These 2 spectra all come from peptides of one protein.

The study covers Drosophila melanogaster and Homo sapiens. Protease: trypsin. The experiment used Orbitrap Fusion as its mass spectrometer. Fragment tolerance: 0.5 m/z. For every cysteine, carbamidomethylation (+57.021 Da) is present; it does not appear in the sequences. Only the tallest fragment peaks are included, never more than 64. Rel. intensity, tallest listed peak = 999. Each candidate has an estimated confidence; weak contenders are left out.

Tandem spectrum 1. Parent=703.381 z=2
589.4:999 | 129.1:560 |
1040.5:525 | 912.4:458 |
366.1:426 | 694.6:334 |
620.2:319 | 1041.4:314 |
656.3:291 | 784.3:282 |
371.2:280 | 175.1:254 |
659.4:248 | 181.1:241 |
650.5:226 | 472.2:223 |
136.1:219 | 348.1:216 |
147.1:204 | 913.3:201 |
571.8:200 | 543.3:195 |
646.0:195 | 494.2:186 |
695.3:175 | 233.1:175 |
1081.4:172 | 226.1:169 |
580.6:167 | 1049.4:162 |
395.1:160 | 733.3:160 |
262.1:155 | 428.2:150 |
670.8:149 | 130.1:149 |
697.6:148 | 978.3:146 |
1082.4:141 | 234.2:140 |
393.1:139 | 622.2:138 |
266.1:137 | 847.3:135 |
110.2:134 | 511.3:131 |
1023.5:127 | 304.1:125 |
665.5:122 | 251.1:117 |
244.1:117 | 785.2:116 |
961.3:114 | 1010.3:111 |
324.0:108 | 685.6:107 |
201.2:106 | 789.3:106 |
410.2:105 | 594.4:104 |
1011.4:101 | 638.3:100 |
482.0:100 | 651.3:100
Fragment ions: 175.1 -> y1, 348.1 -> b3-H2O, 366.1 -> b3, 371.2 -> y3, 472.2 -> y4, 494.2 -> b4, 543.3 -> y5, 589.4 -> y10^2+, 622.2 -> b5, 638.3 -> y6-H2O, 646.0 -> y11^2+, 656.3 -> y6, 694.6 -> precursor-H2O^2+, 733.3 -> b6-NH3, 784.3 -> y7, 785.2 -> y7 M+1, 912.4 -> y8, 913.3 -> y8 M+1, 1023.5 -> y9-NH3, 1040.5 -> y9, 1041.4 -> y9 M+1
Hits: {"DLHQQQLATPVR": "confident, 99%"}

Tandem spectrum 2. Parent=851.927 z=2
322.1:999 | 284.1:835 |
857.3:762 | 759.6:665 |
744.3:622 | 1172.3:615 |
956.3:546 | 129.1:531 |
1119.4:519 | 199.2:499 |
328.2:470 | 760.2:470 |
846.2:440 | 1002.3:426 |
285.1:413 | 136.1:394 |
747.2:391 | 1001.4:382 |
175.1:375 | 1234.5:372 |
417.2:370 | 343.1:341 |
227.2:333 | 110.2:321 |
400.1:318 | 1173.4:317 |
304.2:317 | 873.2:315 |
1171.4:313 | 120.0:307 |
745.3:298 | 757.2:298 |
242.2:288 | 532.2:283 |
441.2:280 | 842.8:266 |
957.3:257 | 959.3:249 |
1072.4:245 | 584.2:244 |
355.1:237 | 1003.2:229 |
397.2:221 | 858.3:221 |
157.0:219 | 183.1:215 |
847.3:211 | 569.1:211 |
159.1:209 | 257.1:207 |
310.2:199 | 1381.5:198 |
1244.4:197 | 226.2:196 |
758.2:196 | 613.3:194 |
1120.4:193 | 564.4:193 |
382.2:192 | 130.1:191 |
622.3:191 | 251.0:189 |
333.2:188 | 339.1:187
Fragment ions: 110.2 -> imm H, 120.0 -> imm F, 136.1 -> imm Y, 157.0 -> a2 or y1-H2O, 175.1 -> y1, 304.2 -> y2, 322.1 -> b3, 417.2 -> y3, 441.2 -> a4, 532.2 -> y4, 584.2 -> b5, 744.3 -> y6, 745.3 -> y6 M+1, 747.2 -> b6, 760.2 -> y12^2+, 842.8 -> precursor-H2O^2+, 846.2 -> b7, 847.3 -> b7 M+1, 857.3 -> y7, 858.3 -> y7 M+1, 956.3 -> y8, 957.3 -> y8 M+1, 959.3 -> b8, 1119.4 -> y9, 1120.4 -> y9 M+1, 1171.4 -> b10, 1234.5 -> y10, 1381.5 -> y11
Hits: {"LAHFDYVLPDDLER": "confident, 99%"}

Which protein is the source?
Activated Cdc42 kinase Ack (Ack, Q9VZI2, Drosophila melanogaster).

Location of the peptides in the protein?
LAHFDYVLPDDLER (43-56), DLHQQQLATPVR (652-663).

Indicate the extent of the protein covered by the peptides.
26 of 1073 residues covered (2%).